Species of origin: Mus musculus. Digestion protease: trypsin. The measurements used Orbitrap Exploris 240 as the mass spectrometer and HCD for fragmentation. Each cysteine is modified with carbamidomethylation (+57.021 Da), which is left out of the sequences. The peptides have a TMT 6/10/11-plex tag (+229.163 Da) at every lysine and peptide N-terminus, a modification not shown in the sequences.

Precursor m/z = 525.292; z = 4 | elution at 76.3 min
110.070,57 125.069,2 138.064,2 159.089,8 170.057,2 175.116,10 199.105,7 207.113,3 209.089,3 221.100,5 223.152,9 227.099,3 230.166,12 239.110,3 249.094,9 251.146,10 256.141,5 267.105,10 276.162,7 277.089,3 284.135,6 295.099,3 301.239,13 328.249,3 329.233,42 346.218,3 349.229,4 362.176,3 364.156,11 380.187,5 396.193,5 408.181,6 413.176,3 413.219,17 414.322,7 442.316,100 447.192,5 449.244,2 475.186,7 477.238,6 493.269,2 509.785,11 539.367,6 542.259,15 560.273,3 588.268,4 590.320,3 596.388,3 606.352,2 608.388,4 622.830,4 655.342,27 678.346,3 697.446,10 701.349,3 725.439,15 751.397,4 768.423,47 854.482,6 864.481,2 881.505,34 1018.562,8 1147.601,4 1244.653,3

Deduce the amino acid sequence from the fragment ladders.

Precursor at m/z 525.292 and 4+, hence neutral mass 2097.139 Da.

Reading the y ions from the C-terminus, with water plus a proton (19.018) as the start:
y1 175.116: +156.098 = R
y2 276.162: +101.046 = T
y3 413.219: +137.057 = H
y4 542.259: +129.040 = E
y5 655.342: +113.083 = L/I
y6 768.423: +113.081 = L/I
y7 881.505: +113.082 = L/I
y8 1018.562: +137.057 = H
y9 1147.601: +129.039 = E
y10 1244.653: +97.052 = P
Delta mass, final y ion to intact peptide (MH+): 853.49 = an unassigned stretch

With a proton (1.007) as the starting point, the b ladder from the N-terminus reads:
b1 329.233: +328.226 = V with the terminal +229.16
b2 442.316: +113.083 = L/I
b3 539.367: +97.051 = P
b4 725.439: +186.072 = W
b5 854.482: +129.043 = E

The spectrum is assigned to VLPWEPEHLLLEHTR, calculated mass 2097.157 Da. Caveat: nothing in these steps tells L from I.

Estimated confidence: secure, 99%
Fragment matches: 110.070 immonium H; 159.089 immonium W; 175.116 y1; 199.105 int EP-28; 207.113 y3^2+; 209.089 int EP-18; 221.100 int HT-18; 223.152 int HL-28; 227.099 int EP; 230.166 intact tag; 239.110 int HT; 249.094 int EH-18; 251.146 int HL; 256.141 int PW-28; 267.105 int EH; 276.162 y2; 284.135 int PW; 301.239 a1; 329.233 b1; 362.176 int EHL-18; 364.156 int PEH; 380.187 int EHL; 396.193 y3-17; 413.176 int PWE; 413.219 y3; 414.322 a2; 442.316 b2; 477.238 int PEHL; 493.269 int EHLL; 509.785 y8^2+; 539.367 b3; 542.259 y4; 590.320 int PEHLL; 622.830 y10^2+; 655.342 y5; 678.346 y11-18^2+; 697.446 a4; 725.439 b4; 751.397 y6-17; 768.423 y6; 854.482 b5; 864.481 y7-17; 881.505 y7; 1018.562 y8; 1147.601 y9; 1244.653 y10